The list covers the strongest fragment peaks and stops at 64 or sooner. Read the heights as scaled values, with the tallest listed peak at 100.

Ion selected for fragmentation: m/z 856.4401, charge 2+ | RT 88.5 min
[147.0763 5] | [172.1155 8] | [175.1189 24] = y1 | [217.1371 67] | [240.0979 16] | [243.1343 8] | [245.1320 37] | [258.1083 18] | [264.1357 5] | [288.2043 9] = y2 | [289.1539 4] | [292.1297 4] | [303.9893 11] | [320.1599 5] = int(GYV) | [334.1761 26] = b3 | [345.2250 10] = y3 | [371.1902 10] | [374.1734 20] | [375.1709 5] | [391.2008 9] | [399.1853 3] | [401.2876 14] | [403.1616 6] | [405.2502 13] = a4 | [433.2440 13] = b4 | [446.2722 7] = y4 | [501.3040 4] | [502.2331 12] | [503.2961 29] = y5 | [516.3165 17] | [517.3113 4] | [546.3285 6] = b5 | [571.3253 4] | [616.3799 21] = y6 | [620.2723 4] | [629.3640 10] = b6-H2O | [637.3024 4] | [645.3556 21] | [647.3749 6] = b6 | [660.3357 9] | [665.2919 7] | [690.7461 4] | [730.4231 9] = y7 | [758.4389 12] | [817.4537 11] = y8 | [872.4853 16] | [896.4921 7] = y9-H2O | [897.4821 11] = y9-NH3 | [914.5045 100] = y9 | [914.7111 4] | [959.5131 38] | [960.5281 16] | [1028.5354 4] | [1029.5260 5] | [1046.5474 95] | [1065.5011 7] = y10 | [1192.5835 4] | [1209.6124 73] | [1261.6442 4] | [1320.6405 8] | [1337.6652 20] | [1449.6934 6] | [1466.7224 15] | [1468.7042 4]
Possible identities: {"LGYVLTC[+47.9847]PSNLGTGLR": 0.90}
Elemental formula: C73H122N20O25S
Precursor error: +2.7 ppm
Matched intensity: 33%
Backbone bonds with an ion: 13 of 15
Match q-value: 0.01
Precursor neutral mass: 1710.866 Da
Residues whose order the peaks leave open: L1-Y3

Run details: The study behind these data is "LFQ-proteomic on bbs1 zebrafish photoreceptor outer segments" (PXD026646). The sample comes from Danio rerio. Outer segments isolated from dissected retinae, sucrose gradient enrichment, iST kit digestion (trypsin), iRT spike-in; nanoLC C18 (M-Class) on Q Exactive HF-X, DDA top20 HCD, label-free quantification. Sample details: material: photoreceptor outer segments (retina); genotype: wild type sibling; time: adult, 5 months; extract: sucrose gradient enriched outer segments. Digested with trypsin. Fragmentation was done with HCD.